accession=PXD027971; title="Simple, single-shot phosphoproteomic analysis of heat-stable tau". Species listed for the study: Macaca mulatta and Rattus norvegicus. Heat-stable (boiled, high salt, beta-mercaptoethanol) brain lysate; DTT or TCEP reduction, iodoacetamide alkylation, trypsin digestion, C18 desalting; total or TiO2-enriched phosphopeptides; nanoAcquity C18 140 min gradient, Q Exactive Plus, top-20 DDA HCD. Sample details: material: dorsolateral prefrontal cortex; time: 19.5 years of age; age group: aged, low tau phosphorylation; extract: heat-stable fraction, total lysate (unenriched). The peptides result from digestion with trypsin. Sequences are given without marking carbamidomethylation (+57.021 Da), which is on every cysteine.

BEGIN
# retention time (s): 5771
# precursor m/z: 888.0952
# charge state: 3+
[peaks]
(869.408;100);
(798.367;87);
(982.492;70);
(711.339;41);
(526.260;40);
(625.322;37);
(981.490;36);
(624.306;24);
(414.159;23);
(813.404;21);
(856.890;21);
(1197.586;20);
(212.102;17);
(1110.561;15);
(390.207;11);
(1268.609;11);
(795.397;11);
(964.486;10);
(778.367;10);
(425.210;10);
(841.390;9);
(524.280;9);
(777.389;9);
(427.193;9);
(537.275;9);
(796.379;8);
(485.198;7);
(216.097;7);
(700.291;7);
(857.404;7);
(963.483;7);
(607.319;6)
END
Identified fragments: internal PN at 212.102; internal SQ at 216.097; y3 at 390.207; internal PNSD at 414.159; internal PNNV at 425.210; b4 at 427.193; internal PNSDA at 485.198; internal PNNVV at 524.280; b5 at 526.260; y4 at 537.275; b6-H2O at 607.319; y5 at 624.306; b6 at 625.322; y6 at 711.339; b8-H2O at 795.397; b8-NH3 at 796.379; y7 at 798.367; b8 at 813.404; y16(2+) at 841.390; y8 at 869.408; b10-H2O at 963.483; b10 at 981.490; y9 at 982.492; y10 at 1110.561; y11 at 1197.586; y12 at 1268.609
Top hit: TPNNVVSTPAPNSDASQLASSSFSQR - 0.99
Matched intensity: 91%; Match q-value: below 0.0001; Observed mass: 2661.264 Da; Order not shown by the fragments: T1-N4, S7-T8, P9-A10, P11-D14, S24-R26